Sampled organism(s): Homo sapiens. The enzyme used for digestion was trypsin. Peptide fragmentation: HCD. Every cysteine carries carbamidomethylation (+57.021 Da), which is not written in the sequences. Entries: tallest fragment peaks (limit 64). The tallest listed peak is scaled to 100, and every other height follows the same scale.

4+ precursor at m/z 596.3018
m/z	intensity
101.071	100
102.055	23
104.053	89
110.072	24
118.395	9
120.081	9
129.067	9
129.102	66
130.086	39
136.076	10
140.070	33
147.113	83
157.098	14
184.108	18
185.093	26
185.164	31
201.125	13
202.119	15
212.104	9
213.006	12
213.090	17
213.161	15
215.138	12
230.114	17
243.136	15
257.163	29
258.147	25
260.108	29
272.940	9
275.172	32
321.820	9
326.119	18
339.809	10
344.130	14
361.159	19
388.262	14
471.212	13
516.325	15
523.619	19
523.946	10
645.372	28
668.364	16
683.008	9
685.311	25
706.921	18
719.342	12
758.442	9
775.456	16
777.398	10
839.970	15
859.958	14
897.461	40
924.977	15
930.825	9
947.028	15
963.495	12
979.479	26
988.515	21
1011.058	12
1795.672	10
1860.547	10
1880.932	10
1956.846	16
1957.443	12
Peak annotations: 147.113 y1+ +K, 275.172 y2+ +Q, 388.262 y3+ +L, 758.442 y6+ +LEQ, 897.461 y15++, 230.114 b2+ +QT, 361.159 b3+ +M, 129.102 y1-H2O+, 130.086 y1-NH3+, 257.163 y2-H2O+, 258.147 y2-NH3+, 212.104 b2-H2O+, 213.090 b2-NH3+, 344.130 b3-NH3+, 101.071 a1+, 202.119 a2+, 215.138 internal TL, 243.136 internal LE, 260.108 internal MQ, 102.055 Imm-E, 104.053 Imm-M, 110.072 Imm-H
Call: QTMQVDEHARPQTTLEQLQK selected as M+1 (fairly high)
Mods: none | Molecular formula: C99H165N31O35S | Monoisotopic mass: 2380.1805 Da | Explained intensity: 53% | Order not fixed by the main ion series: Q1-T2, Q4-V5, D6-T14, L15-Q17